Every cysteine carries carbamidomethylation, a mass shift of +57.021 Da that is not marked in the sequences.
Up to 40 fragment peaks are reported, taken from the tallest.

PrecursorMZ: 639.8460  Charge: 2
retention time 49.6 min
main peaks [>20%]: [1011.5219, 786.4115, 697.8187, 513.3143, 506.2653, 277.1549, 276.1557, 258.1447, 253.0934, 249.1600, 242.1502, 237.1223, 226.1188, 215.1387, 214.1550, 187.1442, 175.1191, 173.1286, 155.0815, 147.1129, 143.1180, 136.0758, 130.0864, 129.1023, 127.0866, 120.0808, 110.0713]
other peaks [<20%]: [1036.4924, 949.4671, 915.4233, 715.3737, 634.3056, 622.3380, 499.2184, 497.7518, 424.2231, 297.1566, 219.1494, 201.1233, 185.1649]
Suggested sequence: GPLPQASDPAVAR [secure, 99%]
Mods: none
Formula: C55H91N17O18
Theoretical neutral mass: 1277.6728 Da
Error: +3.6 ppm
Bonds covered: 6 of 12
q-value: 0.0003
Protein's organism: Homo sapiens
Neutral mass: 1277.677 Da
Order not fixed by the main ion series: G1-P2, P4-Q5, S7-D8, P9-A12
What each peak is:
- 127.0866: a2
- 155.0815: b2
- 175.1191: y1
- 242.1502: int AVA
- 297.1566: int PQA
- 497.7518: y10-NH3^2
- 499.2184: int PQASD
- 506.2653: y10^2
- 513.3143: y5
- 715.3737: y7
- 786.4115: y8
- 1011.5219: y10

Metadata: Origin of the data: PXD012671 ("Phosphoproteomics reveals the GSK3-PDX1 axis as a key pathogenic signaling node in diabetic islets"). The study covers Homo sapiens and Mus musculus. Sample details: material: pancreatic islets. Protease for the digest: trypsin. Instrument: Q Exactive, HCD.